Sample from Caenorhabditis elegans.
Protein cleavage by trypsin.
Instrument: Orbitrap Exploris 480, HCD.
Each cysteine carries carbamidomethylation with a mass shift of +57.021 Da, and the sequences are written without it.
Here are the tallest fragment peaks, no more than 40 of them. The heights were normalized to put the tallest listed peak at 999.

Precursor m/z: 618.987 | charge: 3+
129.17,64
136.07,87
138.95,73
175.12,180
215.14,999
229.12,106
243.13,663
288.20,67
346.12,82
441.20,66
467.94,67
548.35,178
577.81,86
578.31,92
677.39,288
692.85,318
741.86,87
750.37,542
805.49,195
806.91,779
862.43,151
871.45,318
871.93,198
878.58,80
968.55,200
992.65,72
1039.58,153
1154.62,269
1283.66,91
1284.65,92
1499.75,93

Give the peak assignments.
y1+ +R (175.12); y2+ +L (288.20); y4+ +FL (548.35); y5+ +E (677.39); y6+ +K (805.49); y7+ +Y (968.55); y8+ +A (1039.58); y9+ +D (1154.62); y9++ (577.81); y10+ +E (1283.66); y11++ +T (692.85); y12+ +D (1499.75); y12++ (750.37); y13++ +L (806.91); y14++ +E (871.45); b2+ +IE (243.13); y12-NH3++ (741.86); y14-H2O++ (862.43); a2+ (215.14); int(LD) (229.12); int(DTE) (346.12); immonium Y (136.07)

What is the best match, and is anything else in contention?
* IELDTEDAYKEFLLR (0.99)

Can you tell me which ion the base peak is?
The signal at m/z 215.14 is annotated a2+: the first 2 residues (IE), charge 1+, minus CO.

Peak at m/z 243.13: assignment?
The ion b2+ accounts for m/z 243.13: the first 2 residues (IE), charge 1+.

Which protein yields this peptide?
Fatty acid synthase (fasn-1, P91871), residues 1030 to 1044.

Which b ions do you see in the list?
b2.